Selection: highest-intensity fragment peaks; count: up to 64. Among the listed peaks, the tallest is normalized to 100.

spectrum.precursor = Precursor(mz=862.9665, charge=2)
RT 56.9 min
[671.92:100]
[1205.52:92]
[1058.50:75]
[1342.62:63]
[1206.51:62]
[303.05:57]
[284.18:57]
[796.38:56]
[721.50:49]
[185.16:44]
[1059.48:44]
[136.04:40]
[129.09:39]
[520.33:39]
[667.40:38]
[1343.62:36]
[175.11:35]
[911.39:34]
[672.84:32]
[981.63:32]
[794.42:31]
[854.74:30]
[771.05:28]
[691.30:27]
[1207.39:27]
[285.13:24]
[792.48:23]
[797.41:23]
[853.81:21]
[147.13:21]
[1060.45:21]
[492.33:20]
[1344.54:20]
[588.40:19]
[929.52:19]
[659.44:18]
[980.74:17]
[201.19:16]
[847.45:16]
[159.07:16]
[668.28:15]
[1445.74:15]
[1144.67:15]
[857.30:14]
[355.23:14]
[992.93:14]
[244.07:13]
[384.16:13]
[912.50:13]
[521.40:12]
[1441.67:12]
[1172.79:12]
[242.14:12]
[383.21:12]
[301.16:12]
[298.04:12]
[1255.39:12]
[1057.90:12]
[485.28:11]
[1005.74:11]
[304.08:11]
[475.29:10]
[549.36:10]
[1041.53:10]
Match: LAVVHFFDHASAALAR, probability 99%
Calculated mass: 1723.9158 Da | Intensity explained: 60% | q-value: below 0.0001 | From protein: Germinal-center associated nuclear protein (MCM3AP, O60318) | Location: 473-488 | Species: Homo sapiens
Peak identities:
- 175.11: y(1)
- 185.16: b(2)
- 284.18: b(3)
- 355.23: a(4)
- 383.21: b(4)
- 492.33: a(5)
- 520.33: b(5)
- 521.40: b(5) isotope
- 588.40: y(6)
- 659.44: y(7)
- 667.40: b(6)
- 668.28: b(6) isotope
- 671.92: y(12)++
- 721.50: y(13)++
- 771.05: y(14)++
- 796.38: y(8)
- 797.41: y(8) isotope
- 853.81: prec-H2O++
- 911.39: y(9)
- 912.50: y(9) isotope
- 929.52: b(8)
- 1041.53: y(10)-NH3
- 1058.50: y(10)
- 1059.48: y(10) isotope
- 1205.52: y(11)
- 1206.51: y(11) isotope
- 1342.62: y(12)
- 1343.62: y(12) isotope
- 1441.67: y(13)

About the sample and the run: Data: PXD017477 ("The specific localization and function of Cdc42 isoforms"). Sample source (organism): Homo sapiens. Recorded for this sample: strain: HEK; material: cell lysate; extract: GFP-Trap immunoprecipitation, on-bead trypsin/LysC digest; time: 2 days after transfection. Digestion enzyme: trypsin. MS/MS on Orbitrap Fusion, fragmentation by HCD. MS2 resolution: low (0.5 m/z tolerance).